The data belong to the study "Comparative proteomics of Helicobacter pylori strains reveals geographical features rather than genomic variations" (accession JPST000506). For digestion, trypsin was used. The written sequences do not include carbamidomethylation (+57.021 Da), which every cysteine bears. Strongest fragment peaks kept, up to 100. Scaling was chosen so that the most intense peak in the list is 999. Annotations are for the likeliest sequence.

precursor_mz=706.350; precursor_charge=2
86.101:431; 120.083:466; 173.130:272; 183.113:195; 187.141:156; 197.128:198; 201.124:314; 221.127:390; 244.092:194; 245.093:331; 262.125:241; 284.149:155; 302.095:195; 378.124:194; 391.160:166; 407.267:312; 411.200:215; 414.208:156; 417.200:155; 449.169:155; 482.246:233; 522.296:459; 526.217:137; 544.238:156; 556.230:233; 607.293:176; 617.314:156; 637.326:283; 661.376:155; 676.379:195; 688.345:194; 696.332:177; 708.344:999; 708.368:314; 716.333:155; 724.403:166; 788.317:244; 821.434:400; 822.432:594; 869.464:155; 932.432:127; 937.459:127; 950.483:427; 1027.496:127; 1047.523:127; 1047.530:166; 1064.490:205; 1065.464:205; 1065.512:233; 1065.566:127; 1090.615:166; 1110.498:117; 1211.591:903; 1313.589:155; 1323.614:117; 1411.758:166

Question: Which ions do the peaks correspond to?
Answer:
immonium F 120.083
a2 173.130
b2-18 183.113
b2 201.124
internal FNE 391.160
y3 407.267
internal ADDF 449.169
y4 522.296
y5 637.326
y6 708.368
y7 821.434
y8 950.483
y10 1211.591

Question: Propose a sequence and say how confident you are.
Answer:
- VTFNEIADDFLK (prob. 99%)

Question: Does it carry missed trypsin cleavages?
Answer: There are none.

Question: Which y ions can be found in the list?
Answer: y3, y4, y5, y6, y7, y8 and y10.